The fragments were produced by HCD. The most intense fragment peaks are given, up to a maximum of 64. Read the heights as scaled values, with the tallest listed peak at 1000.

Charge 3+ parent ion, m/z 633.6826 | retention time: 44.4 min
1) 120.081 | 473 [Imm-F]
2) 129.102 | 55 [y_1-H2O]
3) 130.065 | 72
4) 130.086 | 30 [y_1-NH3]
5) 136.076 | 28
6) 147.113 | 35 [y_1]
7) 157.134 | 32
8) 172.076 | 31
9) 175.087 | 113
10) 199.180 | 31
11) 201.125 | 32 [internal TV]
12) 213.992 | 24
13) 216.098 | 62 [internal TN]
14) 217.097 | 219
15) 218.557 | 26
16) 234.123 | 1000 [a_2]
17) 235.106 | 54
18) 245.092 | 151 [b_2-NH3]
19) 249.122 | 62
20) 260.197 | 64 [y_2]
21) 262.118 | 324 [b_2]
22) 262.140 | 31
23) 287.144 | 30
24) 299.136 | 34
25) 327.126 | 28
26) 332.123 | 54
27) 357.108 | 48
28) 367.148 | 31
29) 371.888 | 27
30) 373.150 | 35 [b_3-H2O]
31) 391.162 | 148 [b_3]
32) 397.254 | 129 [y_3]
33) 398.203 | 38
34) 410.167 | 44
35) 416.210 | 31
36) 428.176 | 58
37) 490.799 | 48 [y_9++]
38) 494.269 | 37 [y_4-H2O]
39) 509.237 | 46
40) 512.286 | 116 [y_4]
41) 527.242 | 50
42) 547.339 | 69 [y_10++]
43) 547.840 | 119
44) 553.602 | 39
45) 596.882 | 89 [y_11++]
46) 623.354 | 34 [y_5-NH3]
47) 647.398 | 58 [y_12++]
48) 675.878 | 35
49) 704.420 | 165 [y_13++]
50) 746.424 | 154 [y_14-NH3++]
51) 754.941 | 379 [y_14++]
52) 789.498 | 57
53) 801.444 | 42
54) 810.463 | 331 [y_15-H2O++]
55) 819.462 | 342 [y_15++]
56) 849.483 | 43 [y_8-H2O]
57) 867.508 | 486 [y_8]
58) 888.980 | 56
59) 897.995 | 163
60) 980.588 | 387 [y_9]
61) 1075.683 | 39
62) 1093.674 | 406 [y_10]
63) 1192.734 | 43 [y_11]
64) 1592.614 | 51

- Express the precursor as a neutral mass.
  A neutral mass of 1898.026 Da follows from (m/z − 1.00728) × 3.

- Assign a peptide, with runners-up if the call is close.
  NFETNTVLLGGLKDHLK
Chance of being right: 0.99